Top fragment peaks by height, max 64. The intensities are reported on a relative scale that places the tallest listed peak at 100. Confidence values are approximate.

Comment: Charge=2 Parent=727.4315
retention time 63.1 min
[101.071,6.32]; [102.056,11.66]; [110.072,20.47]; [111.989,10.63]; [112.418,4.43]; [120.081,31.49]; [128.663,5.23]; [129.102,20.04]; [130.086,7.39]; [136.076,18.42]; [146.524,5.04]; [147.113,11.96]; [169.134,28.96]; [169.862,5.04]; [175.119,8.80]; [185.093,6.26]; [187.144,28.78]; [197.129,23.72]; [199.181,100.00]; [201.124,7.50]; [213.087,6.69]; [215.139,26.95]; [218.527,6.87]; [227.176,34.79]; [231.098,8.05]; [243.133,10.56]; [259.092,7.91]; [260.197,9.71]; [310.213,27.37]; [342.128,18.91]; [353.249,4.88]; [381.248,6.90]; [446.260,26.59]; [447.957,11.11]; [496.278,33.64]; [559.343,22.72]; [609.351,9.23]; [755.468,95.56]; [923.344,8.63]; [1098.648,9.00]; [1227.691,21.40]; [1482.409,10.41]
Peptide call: LIEETLPVLADLK
Certainty: 99%
Elemental formula: C67H116N14O21; Monoisotopic mass: 1452.8439 Da; Precursor error: +3.1 ppm; Cleavages seen: 7 of 12; Precursor neutral mass: 1452.848 Da
Marked peaks: {"147.113": "y1", "260.197": "y2", "446.260": "y4", "559.343": "y5", "755.468": "y7", "1098.648": "y10", "1227.691": "y11", "227.176": "b2", "129.102": "y1-H2O", "130.086": "y1-NH3", "199.181": "a2", "169.134": "internal-PV-CO", "187.144": "internal-TL-CO", "197.129": "internal-PV", "213.087": "internal-ET-H2O", "215.139": "internal-TL", "231.098": "internal-ET", "243.133": "internal-IE", "259.092": "internal-EE", "310.213": "internal-LPV", "381.248": "internal-PVLA", "496.278": "internal-PVLAD", "102.056": "imm. E"}

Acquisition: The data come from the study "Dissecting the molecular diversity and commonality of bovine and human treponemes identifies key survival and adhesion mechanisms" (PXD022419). Conditions of this sample: organism: Treponema pedis; material: cell pellet. Proteins were proteolysed with trypsin. Acquisition instrument: Q Exactive.